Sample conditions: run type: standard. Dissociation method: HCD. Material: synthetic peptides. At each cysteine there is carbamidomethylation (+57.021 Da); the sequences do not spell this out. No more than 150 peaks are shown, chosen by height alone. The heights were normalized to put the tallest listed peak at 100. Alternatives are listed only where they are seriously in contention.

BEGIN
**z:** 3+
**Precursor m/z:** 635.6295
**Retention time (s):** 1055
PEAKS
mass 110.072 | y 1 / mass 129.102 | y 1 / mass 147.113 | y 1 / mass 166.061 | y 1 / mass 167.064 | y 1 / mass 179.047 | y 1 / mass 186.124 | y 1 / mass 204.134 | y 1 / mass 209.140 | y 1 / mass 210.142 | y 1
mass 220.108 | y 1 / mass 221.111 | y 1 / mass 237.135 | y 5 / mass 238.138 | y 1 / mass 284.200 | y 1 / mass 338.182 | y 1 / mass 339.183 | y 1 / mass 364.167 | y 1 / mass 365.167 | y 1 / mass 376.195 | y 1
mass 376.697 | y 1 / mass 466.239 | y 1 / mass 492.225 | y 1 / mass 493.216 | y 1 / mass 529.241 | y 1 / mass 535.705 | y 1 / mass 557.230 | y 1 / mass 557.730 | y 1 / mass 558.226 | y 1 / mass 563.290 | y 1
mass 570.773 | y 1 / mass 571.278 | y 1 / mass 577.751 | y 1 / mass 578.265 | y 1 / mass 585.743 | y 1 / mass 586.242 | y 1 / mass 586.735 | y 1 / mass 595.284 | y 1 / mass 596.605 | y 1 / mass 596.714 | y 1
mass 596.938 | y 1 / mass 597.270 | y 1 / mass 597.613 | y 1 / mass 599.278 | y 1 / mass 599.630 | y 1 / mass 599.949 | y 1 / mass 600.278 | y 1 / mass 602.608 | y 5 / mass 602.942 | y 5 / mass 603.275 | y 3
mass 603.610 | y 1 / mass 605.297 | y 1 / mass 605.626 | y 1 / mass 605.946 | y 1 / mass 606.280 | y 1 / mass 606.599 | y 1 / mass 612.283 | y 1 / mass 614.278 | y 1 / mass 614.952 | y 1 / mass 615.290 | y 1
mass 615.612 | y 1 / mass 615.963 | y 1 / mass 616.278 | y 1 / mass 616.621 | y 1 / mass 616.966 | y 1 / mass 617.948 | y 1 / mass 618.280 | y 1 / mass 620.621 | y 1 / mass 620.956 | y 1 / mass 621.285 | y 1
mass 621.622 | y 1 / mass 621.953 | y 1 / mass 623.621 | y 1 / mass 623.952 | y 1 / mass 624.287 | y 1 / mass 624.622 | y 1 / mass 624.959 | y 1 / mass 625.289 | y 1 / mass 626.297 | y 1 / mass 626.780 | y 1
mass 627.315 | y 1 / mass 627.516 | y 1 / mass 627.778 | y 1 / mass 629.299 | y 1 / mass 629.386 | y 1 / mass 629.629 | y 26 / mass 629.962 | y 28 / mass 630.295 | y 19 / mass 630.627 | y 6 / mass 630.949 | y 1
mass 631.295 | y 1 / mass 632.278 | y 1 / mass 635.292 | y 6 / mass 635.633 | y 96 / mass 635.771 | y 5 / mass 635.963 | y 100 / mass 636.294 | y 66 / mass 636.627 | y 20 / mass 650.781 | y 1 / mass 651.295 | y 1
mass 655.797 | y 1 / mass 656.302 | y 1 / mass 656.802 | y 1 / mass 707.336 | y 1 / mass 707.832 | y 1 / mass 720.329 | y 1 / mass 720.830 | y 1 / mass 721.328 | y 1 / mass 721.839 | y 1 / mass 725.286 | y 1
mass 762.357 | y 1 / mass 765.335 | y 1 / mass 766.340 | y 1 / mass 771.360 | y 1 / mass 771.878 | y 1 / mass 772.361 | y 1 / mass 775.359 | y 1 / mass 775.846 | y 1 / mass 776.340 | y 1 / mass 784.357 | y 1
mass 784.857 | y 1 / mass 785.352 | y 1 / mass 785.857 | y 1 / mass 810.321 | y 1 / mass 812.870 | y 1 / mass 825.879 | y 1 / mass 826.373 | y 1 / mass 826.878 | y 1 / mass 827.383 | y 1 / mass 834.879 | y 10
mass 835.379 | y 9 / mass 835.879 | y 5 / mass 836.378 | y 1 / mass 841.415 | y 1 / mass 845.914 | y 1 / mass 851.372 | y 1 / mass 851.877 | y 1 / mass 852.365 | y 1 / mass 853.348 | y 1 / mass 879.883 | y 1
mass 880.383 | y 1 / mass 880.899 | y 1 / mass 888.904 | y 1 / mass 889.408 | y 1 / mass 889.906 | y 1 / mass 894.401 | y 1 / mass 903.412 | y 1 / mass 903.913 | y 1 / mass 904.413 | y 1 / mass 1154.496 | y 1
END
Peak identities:
  110.07 immonium H
  129.10 y1-H2O
  147.11 y1
  186.12 y2-H2O
  204.13 y2
  209.14 a2
  210.14 a2 M+1
  237.14 b2
  238.14 b2 M+1
  338.18 b3
  339.18 b3 M+1
  364.17 y3
  365.17 y3 M+1
  376.20 b6++
  376.70 b6++ M+1
  466.24 b4
  492.23 y4
  570.77 b9++
  571.28 b9++ M+1
  577.75 y9++
  578.27 b5-NH3
  595.28 b5
  602.61 y14+++
  602.94 y14+++ M+1
  603.28 y14+++ M+2
  603.61 y14+++ M+3
  629.63 parent-H2O+++
  629.96 parent-H2O+++ M+1
  630.30 parent-H2O+++ M+2
  630.63 parent-H2O+++ M+3
  635.63 parent+++
  635.96 parent+++ M+1
  636.29 parent+++ M+2
  636.63 parent+++ M+3
  655.80 y10++
  656.30 y10++ M+1
  656.80 y10++ M+2
  707.34 b11++
  707.83 b11++ M+1
  720.33 y11++
  720.83 y11++ M+1
  721.33 y11++ M+2
  762.36 b12-H2O++
  765.34 y6
  766.34 y6 M+1
  771.36 b12++
  775.36 y12-H2O++
  775.85 y12-NH3++
  784.36 y12++
  784.86 y12++ M+1
  785.35 y12++ M+2
  785.86 y12++ M+3
  825.88 y13-H2O++
  834.88 y13++
  835.38 y13++ M+1
  835.88 y13++ M+2
  836.38 y13++ M+3
  851.37 b13++
  851.88 b13++ M+1
  879.88 b14++
  880.38 b14++ M+1
  894.40 y14-H2O++
  903.41 y14++
  903.91 y14++ M+1
  904.41 y14++ M+2
  1154.50 y9
Top candidate: VHTQERPYECIQCGK
ID confidence: 90%
Runners-up: nothing close
Modifications: only the fixed ones
Calculated monoisotopic mass: 1903.8669 Da
Explained intensity: 94%
Order taken from the database: P7-E9, C10-I11